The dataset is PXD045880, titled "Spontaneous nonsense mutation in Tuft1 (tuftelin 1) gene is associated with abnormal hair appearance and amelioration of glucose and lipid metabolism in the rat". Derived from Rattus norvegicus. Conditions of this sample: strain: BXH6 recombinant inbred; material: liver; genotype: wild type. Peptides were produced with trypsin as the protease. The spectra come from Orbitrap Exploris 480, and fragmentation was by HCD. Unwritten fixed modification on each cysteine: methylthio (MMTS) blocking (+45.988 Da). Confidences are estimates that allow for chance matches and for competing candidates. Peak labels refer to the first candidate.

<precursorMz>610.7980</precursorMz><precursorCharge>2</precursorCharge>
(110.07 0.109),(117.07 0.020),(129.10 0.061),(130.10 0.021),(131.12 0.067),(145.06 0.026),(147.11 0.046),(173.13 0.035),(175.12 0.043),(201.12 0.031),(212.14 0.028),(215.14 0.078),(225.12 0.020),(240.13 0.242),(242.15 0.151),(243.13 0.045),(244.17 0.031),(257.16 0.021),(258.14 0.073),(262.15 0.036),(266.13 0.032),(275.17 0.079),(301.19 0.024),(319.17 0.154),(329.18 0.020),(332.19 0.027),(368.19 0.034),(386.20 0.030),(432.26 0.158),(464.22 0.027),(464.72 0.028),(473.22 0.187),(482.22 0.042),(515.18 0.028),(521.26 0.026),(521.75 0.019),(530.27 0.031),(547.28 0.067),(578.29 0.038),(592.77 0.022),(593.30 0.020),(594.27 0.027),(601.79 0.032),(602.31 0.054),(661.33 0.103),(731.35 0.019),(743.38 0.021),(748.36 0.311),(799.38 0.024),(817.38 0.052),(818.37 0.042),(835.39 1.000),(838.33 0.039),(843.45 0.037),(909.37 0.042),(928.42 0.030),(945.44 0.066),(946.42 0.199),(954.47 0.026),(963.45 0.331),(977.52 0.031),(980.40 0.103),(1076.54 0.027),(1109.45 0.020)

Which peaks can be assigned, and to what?
117.07 a2
145.06 b2
173.13 SL-CO internal
175.12 y1
201.12 SL internal
240.13 b3-H2O
242.15 LQ internal
258.14 b3
262.15 y2
319.17 y3
329.18 SLQ internal
368.19 b4-H2O
386.20 b4
432.26 y4
473.22 y9-H2O++
482.22 y9++
530.27 y5-NH3
547.28 y5
601.79 prec-H2O++
661.33 y6
748.36 y7
817.38 y8-H2O
818.37 y8-NH3
835.39 y8
945.44 y9-H2O
946.42 y9-NH3
963.45 y9
1076.54 y10

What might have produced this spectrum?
{"GSLQSSNDLGSR": 0.99}

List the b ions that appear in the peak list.
b2, b3 and b4.

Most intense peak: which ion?
The ion observed at m/z 835.39 is y8. It represents the last 8 residues (SSNDLGSR), charge 1+.